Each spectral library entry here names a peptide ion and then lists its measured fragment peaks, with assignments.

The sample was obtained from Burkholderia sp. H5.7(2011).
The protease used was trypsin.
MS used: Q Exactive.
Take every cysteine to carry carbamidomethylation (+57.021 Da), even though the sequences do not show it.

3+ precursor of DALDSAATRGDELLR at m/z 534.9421
115.087,3
120.081,9
129.102,19
130.087,3
136.076,4
141.066,3
143.118,3
147.112,4
159.076,42 <a2>
159.091,4
175.119,23 <y1>
187.072,29 <b2>
201.123,4 <int(LD-CO)>
209.327,3
209.346,6
210.025,4
229.118,3 <int(LD)>
237.012,3
254.148,2
272.170,2
276.168,5
300.155,3 <b3>
401.286,3 <y3>
515.785,10 <y9^2>
530.330,10 <y4>
551.302,11 <y10^2>
561.301,4
594.820,62 <y11^2>
613.325,10
643.330,9 <y12-H2O^2>
652.333,100 <y12^2>
700.375,3
708.875,52 <y13^2>
713.393,3
942.504,3 <y8-NH3>
Confidence: very high, 99%

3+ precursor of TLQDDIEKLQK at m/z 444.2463
101.072,20 <imm. Q>
110.072,4
120.081,10
129.066,4
129.103,32 <y1-H2O>
130.087,17 <y1-NH3>
131.119,4
136.076,17
142.123,4
143.118,8
147.113,27 <y1>
157.134,7
169.134,5
175.119,8
183.150,4
185.128,6
185.165,14
187.144,100 <a2>
197.129,9 <b2-H2O>
199.181,10
201.124,6
213.160,3
215.139,14 <b2>
216.097,4 <int(QD-CO)>
225.124,4
226.083,3
227.067,4
227.176,4
240.135,7
242.150,7 <int(LQ)>
244.093,4 <int(QD)>
257.162,5 <y2-H2O>
258.145,10 <y2-NH3>
260.197,5
275.172,7 <y2>
341.109,3
342.093,3
359.119,4 <int(QDD)>
367.124,7
371.229,3 <y3-NH3>
379.744,4 <y6^2>
388.256,8 <y3>
407.267,4
427.182,9
460.279,4
478.764,11
494.770,4 <y8^2>
516.352,8 <y4>
540.784,3
541.283,4
549.795,22 <y9-H2O^2>
550.288,31 <y9-NH3^2>
558.800,6 <y9^2>
583.236,4
644.402,7
645.397,15 <y5>
746.385,7
758.474,5 <y6>
807.397,3
825.401,4
859.468,5
873.507,6 <y7>
956.513,3
988.532,7 <y8>
Confidence: very high, 99%

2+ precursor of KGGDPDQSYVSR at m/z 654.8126
101.071,8 <imm. Q>
110.071,16
129.102,49
136.075,5 <imm. Y>
167.092,6
175.119,24 <y1>
209.252,21
244.165,6
303.661,6
341.145,23 <b4-NH3>
358.171,68 <b4>
498.605,7
550.580,6
550.669,9
570.256,16 <b6>
611.309,8 <y5>
633.941,6
646.298,18 <parent-NH3^2>
739.374,31 <y6>
787.385,6
796.374,10
951.453,100 <y8>
1123.505,7 <y10>
1180.519,29 <y11>
1182.527,7
Confidence: very high, 99%